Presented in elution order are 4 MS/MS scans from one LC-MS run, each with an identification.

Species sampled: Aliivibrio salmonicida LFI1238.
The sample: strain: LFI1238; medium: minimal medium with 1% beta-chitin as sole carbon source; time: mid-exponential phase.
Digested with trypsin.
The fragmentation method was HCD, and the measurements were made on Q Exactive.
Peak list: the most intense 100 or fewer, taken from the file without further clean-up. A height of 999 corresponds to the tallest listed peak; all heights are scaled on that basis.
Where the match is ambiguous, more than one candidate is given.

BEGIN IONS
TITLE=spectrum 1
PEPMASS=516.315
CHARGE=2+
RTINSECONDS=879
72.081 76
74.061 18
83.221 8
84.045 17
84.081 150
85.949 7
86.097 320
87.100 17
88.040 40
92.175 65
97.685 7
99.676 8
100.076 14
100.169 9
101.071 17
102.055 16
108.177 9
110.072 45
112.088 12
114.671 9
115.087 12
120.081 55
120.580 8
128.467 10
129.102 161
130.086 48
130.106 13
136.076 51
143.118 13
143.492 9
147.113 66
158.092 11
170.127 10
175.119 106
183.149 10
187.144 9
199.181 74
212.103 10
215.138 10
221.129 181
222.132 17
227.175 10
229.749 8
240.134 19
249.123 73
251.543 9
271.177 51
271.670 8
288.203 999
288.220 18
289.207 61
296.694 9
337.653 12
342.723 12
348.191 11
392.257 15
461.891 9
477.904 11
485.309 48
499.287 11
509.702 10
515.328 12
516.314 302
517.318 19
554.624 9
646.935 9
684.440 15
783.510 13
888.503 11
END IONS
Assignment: TFVAKPAAVK
Assignment confidence: probable
Mods: none
Molecular formula: C49H82N12O12
Cleavages seen: 4 of 9
Protein match: Large ribosomal subunit protein uL13 (rplM, B6ELJ5)
Residues: 3-12
Protein's organism: Aliivibrio salmonicida
Neutral mass: 1030.615 Da
Order not shown by the fragments: T1-F2, A4-K5, P6-V9
Annotated peaks: 147.113 = y1 | 485.309 = y5 | 684.440 = y7 | 342.723 = y7 2+ | 783.510 = y8 | 392.257 = y8 2+ | 249.123 = b2 | 348.191 = b3 | 129.102 = y1-H2O | 130.086 = y1-NH3 | 74.061 = a1 | 221.129 = a2 | 516.314 = precursor 2+ | 240.134 = internal PAA | 72.081 = imm. V | 84.081 = imm. K-NH3 | 120.081 = imm. F | 130.106 = y1-H2O isotope | 222.132 = a2 isotope

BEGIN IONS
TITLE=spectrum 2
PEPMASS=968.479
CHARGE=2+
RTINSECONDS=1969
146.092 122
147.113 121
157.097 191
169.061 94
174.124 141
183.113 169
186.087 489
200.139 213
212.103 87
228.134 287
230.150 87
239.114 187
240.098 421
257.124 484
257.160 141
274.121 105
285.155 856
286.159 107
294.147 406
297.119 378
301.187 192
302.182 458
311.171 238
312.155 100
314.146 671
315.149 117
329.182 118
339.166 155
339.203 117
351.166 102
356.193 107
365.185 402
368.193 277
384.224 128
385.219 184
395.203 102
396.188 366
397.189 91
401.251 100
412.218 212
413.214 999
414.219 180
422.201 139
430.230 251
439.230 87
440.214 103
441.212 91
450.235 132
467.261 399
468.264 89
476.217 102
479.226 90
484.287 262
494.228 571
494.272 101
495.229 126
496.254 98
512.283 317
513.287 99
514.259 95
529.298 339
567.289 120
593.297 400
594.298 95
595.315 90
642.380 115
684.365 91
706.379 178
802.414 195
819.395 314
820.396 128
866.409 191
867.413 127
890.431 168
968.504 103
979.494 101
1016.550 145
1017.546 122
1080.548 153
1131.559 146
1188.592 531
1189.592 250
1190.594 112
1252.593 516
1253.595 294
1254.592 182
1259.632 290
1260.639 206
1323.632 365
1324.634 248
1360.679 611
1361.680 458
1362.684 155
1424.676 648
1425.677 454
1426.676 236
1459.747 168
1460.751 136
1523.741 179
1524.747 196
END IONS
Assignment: VGQQVTAGDTLC[+57.0215]IVEAM[+15.9949]K
Assignment confidence: confident
Mods: carbamidomethylation on C12 and oxidation on M17
Molecular formula: C80H138N22O29S2
Cleavages seen: 15 of 17
Protein match: Biotin carboxyl carrier protein of acetyl-CoA carboxylase (accB, B6ENA1)
Residues: 100-117
Protein's organism: Aliivibrio salmonicida
Neutral mass: 1934.943 Da
Order not shown by the fragments: V1-G2, G8-D9
Annotated peaks: 147.113 = y1 | 294.147 = y2 | 365.185 = y3 | 494.228 = y4 | 593.297 = y5 | 706.379 = y6 | 866.409 = y7 | 979.494 = y8 | 1080.548 = y9 | 1252.593 = y11 | 1323.632 = y12 | 1424.676 = y13 | 1523.741 = y14 | 890.431 = y16 2+ | 157.097 = b2 | 285.155 = b3 | 413.214 = b4 | 512.283 = b5 | 684.365 = b7 | 230.150 = y2-CH4SO | 301.187 = y3-CH4SO | 430.230 = y4-CH4SO | 476.217 = y4-H2O | 529.298 = y5-CH4SO | 642.380 = y6-CH4SO | 802.414 = y7-CH4SO | 1016.550 = y9-CH4SO | 1188.592 = y11-CH4SO | 1259.632 = y12-CH4SO | 1360.679 = y13-CH4SO | 1459.747 = y14-CH4SO | 395.203 = b4-H2O | 396.188 = b4-NH3 | 494.272 = b5-H2O | 595.315 = b6-H2O | 257.160 = a3 | 385.219 = a4 | 484.287 = a5 | 311.171 = internal QVT-H2O | 314.146 = internal GQQ | 329.182 = internal QVT | 356.193 = internal QQV | 286.159 = b3 isotope | 315.149 = internal GQQ isotope | 397.189 = b4-NH3 isotope | 414.219 = b4 isotope | 495.229 = y4 isotope | 513.287 = b5 isotope | 594.298 = y5 isotope | 867.413 = y7 isotope | 1017.546 = y9-CH4SO isotope | 1189.592 = y11-CH4SO isotope | 1190.594 = y11-CH4SO 2nd isotope | 1253.595 = y11 isotope | 1254.592 = y11 2nd isotope | 1260.639 = y12-CH4SO isotope | 1324.634 = y12 isotope | 1361.680 = y13-CH4SO isotope | 1362.684 = y13-CH4SO 2nd isotope | 1425.677 = y13 isotope | 1426.676 = y13 2nd isotope | 1460.751 = y14-CH4SO isotope | 1524.747 = y14 isotope

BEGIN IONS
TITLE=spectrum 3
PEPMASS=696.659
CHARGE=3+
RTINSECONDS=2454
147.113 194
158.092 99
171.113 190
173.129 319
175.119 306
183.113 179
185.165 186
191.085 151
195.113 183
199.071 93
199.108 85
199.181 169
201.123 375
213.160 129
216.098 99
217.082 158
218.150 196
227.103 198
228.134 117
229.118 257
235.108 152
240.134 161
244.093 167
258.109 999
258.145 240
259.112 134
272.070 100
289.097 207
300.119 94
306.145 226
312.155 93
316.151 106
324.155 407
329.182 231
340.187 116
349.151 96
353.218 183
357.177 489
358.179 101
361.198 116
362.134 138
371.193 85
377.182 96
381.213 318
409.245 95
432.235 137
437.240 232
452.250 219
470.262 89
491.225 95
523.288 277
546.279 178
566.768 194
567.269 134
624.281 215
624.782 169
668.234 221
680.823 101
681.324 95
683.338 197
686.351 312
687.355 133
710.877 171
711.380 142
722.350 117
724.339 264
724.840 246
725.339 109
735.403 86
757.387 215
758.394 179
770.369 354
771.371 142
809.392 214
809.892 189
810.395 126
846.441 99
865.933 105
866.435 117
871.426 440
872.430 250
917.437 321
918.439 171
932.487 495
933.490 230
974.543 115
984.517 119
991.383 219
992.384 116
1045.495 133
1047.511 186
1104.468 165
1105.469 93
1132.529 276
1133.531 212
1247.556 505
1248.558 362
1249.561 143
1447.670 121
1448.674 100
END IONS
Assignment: YSEC[+57.0215]QPPELINAYAAYAK
Assignment confidence: probable
Mods: carbamidomethylation on C4
Molecular formula: C94H138N22O30S
Cleavages seen: 11 of 17
Protein match: Histidinol-phosphate aminotransferase (hisC, B6EJ89)
Residues: 50-67
Protein's organism: Aliivibrio salmonicida
Neutral mass: 2086.955 Da
Order not shown by the fragments: Y1-Q5, P6-E8
Annotated peaks: 147.113 = y1 | 218.150 = y2 | 381.213 = y3 | 452.250 = y4 | 523.288 = y5 | 686.351 = y6 | 757.387 = y7 | 871.426 = y8 | 984.517 = y9 | 710.877 = y13 2+ | 668.234 = b5 | 991.383 = b8 | 1104.468 = b9 | 201.123 = y2-NH3 | 362.134 = b3-H2O | 306.145 = internal AYA | 324.155 = internal PPE | 340.187 = internal PEL | 349.151 = internal NAY | 377.182 = internal AYAA | 437.240 = internal PPEL | 687.355 = y6 isotope | 711.380 = y13 2+ isotope | 758.394 = y7 isotope | 872.430 = y8 isotope | 992.384 = b8 isotope | 1105.469 = b9 isotope
Probably mixed in: GAEVIGISIDSQFSHNAWR [z=3] - 175.119 = y1 | 258.109 = b3 | 357.177 = b4 | 361.198 = y2 | 432.235 = y3 | 470.262 = b5 | 546.279 = y4 | 683.338 = y5 | 770.369 = y6 | 917.437 = y7 | 1045.495 = y8 | 1132.529 = y9 | 1247.556 = y10 | 1447.670 = y12

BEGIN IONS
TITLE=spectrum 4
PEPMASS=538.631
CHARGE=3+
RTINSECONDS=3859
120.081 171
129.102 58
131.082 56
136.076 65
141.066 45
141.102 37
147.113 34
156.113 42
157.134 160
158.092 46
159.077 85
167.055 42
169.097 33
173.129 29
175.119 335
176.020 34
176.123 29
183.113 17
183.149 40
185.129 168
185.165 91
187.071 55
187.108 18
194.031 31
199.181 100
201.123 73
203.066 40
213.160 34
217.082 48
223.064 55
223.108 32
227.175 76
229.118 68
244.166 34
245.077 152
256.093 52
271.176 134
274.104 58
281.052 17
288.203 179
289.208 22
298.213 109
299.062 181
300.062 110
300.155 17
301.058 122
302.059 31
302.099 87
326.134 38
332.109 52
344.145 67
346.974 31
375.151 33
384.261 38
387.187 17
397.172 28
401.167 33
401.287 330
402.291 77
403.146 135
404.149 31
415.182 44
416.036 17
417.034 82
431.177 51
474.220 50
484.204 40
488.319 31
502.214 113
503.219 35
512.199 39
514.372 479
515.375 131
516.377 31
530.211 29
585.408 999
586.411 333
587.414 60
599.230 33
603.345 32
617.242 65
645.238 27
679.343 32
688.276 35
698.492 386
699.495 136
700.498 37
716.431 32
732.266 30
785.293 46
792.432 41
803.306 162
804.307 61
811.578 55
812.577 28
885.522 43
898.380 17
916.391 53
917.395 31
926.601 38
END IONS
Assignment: ASDEVDADIIALIIR
Assignment confidence: confident
Mods: none
Molecular formula: C70H120N18O25
Cleavages seen: 13 of 14
Protein match: Proline--tRNA ligase (proS, B6EHZ8)
Residues: 285-299
Protein's organism: Aliivibrio salmonicida
Neutral mass: 1612.871 Da
Order not shown by the fragments: A1-S2
Annotated peaks: 175.119 = y1 | 288.203 = y2 | 401.287 = y3 | 514.372 = y4 | 585.408 = y5 | 698.492 = y6 | 811.578 = y7 | 926.601 = y8 | 159.077 = b2 | 274.104 = b3 | 403.146 = b4 | 502.214 = b5 | 617.242 = b6 | 688.276 = b7 | 803.306 = b8 | 916.391 = b9 | 158.092 = y1-NH3 | 271.176 = y2-NH3 | 384.261 = y3-NH3 | 141.066 = b2-H2O | 256.093 = b3-H2O | 484.204 = b5-H2O | 599.230 = b6-H2O | 785.293 = b8-H2O | 898.380 = b9-H2O | 131.082 = a2 | 375.151 = a4 | 474.220 = a5 | 157.134 = internal IA-CO | 185.129 = internal IA | 187.071 = internal DA | 199.181 = internal II-CO | 201.123 = internal EV-CO | 203.066 = internal SD | 217.082 = internal DE-CO | 227.175 = internal II | 229.118 = internal EV | 245.077 = internal DE | 298.213 = internal IIA | 300.155 = internal ADI | 302.099 = internal DAD | 326.134 = internal DEV-H2O | 332.109 = internal SDE | 344.145 = internal DEV | 401.167 = internal VDAD | 415.182 = internal EVDA | 431.177 = internal SDEV | 176.123 = y1 isotope | 289.208 = y2 isotope | 402.291 = y3 isotope | 404.149 = b4 isotope | 503.219 = b5 isotope | 515.375 = y4 isotope | 516.377 = y4 2nd isotope | 586.411 = y5 isotope | 587.414 = y5 2nd isotope | 699.495 = y6 isotope | 700.498 = y6 2nd isotope | 804.307 = b8 isotope | 812.577 = y7 isotope | 917.395 = b9 isotope